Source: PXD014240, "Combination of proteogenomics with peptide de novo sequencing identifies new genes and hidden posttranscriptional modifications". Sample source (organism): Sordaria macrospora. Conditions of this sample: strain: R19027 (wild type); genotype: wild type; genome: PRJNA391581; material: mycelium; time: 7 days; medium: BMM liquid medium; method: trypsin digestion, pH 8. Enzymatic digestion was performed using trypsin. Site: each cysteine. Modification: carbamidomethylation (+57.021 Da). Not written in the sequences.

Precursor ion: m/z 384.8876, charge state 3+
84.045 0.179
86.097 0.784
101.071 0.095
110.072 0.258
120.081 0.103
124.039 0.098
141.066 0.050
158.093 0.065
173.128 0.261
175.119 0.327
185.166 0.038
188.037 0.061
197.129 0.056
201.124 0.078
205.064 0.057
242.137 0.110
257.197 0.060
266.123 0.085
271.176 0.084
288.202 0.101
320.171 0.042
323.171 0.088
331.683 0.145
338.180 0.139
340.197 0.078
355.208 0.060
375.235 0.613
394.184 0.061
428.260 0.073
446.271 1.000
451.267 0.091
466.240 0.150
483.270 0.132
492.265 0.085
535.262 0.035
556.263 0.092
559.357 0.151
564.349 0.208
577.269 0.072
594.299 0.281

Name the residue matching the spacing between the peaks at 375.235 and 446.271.
They sit 71.036 apart, and that matches alanine (A) (residue mass 71.037).

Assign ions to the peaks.
y1 +R (175.119), y2 +L (288.202), y3 +S (375.235), y4 +A (446.271), y5 +L (559.357), b2 +SL (201.124), b3 +H (338.180), b4 +Q (466.240), b5 +Q (594.299), y1-NH3 (158.093), y2-NH3 (271.176), y4-H2O (428.260), b3-H2O (320.171), b5-NH3 (577.269), a2 (173.128), internal-HQ (266.123), internal-HQQ (394.184), imm. Q-NH3 (84.045), imm. L/I (86.097), imm. Q (101.071), imm. H (110.072)

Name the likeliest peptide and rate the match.
1. SLHQQLASLR (very high, 99%)

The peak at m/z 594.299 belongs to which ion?
The ion observed at m/z 594.299 is b5. It represents the first 5 residues (SLHQQ), charge 1+.

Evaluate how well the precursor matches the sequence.
Computed m/z 384.8876, giving -0.1 ppm error.

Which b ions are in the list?
b2, b3, b4 and b5.